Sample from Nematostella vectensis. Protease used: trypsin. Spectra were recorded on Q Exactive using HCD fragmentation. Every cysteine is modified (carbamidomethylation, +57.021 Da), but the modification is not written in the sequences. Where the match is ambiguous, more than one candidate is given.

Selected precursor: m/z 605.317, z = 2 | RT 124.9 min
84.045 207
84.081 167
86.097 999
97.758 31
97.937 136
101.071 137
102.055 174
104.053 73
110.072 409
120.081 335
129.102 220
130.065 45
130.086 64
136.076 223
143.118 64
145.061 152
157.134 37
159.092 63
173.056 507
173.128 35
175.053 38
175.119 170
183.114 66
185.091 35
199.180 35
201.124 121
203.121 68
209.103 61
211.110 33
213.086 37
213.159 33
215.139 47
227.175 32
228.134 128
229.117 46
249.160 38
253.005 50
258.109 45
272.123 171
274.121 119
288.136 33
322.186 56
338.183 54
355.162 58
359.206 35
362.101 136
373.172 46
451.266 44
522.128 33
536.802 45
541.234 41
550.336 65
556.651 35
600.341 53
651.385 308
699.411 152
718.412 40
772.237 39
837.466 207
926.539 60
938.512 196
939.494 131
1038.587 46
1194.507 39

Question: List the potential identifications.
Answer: (+43.01)-EVTWTVLYR
P(correct): 0.90

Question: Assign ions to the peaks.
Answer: y1 +R 175.119 | y2 +Y 338.183 | y3 +L 451.266 | y4 +V 550.336 | y5 +T 651.385 | y6 +W 837.466 | y7 +T 938.512 | b1 +(+43.01)-E 173.056 | b2 +V 272.123 | b3 +T 373.172 | b3-H2O 355.162 | b4-H2O 541.234 | a1 145.061 | internal VT-CO 173.128 | internal VT-H2O 183.114 | internal VT 201.124 | internal VL 213.159 | internal TW 288.136 | imm. E-H2O 84.045 | imm. L/I 86.097 | imm. E 102.055 | imm. Y 136.076 | imm. W 159.092

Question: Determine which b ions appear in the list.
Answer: b1, b2 and b3.

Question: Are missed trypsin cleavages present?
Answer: None were missed.

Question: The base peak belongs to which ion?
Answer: The identity of the m/z 86.097 peak is imm. L/I: the immonium ion of leucine or isoleucine.